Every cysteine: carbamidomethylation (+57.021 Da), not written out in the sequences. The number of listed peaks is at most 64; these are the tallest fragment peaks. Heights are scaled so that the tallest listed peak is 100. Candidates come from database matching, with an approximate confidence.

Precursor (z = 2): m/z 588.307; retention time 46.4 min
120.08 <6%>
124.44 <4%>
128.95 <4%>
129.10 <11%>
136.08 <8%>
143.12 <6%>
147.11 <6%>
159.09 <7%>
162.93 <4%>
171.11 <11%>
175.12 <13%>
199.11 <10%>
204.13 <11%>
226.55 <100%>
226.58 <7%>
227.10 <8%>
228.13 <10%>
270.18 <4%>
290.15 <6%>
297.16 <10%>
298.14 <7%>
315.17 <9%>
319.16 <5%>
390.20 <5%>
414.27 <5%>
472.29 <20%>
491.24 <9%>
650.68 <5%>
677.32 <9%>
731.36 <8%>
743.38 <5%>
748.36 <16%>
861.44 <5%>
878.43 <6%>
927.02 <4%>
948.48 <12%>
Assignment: INSLAWTADGK
Probability correct: 0.99
Not ruled out: none
Mods: none
Intensity explained: 35%
Measured neutral mass: 1174.599 Da
Order not fixed by the main ion series: I1-N2
Peak assignments: y1+ 147.11, y2+ 204.13, y3+ 319.16, y4+ 390.20, y5+ 491.24, y6+ 677.32, y7+ 748.36, y8+ 861.44, y9+ 948.48, b2+ 228.13, b3+ 315.17, y1-H2O+ 129.10, b3-H2O+ 297.16, b3-NH3+ 298.14, imm(W) 159.09

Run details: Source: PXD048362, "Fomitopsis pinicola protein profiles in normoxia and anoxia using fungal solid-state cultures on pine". Taxonomy: Fomitopsis pinicola. Proteins were digested with trypsin. The peptides were measured on Orbitrap Exploris 480.